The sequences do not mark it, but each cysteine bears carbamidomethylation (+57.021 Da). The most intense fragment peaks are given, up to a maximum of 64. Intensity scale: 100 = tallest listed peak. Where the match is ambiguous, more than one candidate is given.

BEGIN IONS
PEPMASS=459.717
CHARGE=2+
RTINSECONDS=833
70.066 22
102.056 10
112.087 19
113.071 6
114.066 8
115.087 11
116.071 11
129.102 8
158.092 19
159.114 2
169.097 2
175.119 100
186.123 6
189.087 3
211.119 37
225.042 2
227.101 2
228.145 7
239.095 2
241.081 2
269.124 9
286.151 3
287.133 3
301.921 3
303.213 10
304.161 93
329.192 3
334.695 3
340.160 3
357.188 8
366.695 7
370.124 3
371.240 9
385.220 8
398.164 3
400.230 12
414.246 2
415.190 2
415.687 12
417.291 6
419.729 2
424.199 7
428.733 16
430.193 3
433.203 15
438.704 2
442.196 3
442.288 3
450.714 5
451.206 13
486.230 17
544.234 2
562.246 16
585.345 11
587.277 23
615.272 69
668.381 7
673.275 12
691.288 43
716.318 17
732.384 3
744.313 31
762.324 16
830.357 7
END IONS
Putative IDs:
1) AREEEER (very high, 99%)
Modified residues: none
Monoisotopic mass: 917.4203 Da
Bonds covered: 6 of 6
Ions assigned: 175.12 -> y1+ | 304.16 -> y2+ | 615.27 -> b5+ | 691.29 -> y5+ | 211.12 -> b2-NH3+ | 744.31 -> b6+ | 587.28 -> a5+ | 158.09 -> y1-NH3+ | 112.09 -> Imm-R-NH3 | 486.23 -> b4+ | 716.32 -> a6+ | 562.25 -> y4+ | 433.20 -> y3+ | 451.21 -> precursor-NH3++ | 673.28 -> y5-H2O+ | 415.69 -> y6-NH3++ | 102.06 -> Imm-E | 357.19 -> b3+ | 228.15 -> b2+ | 424.20 -> y6++ | 830.36 -> y6-NH3+ | 450.71 -> precursor-H2O++ | 329.19 -> a3+ | 286.15 -> y2-H2O+ | 287.13 -> y2-NH3+ | 340.16 -> b3-NH3+ | 415.19 -> y3-H2O+ | 544.23 -> y4-H2O+

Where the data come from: Taxon: Mus musculus. The sample: material: embryonic stem cells. Peptides were generated by digestion with trypsin. Instrument used: Q Exactive Plus.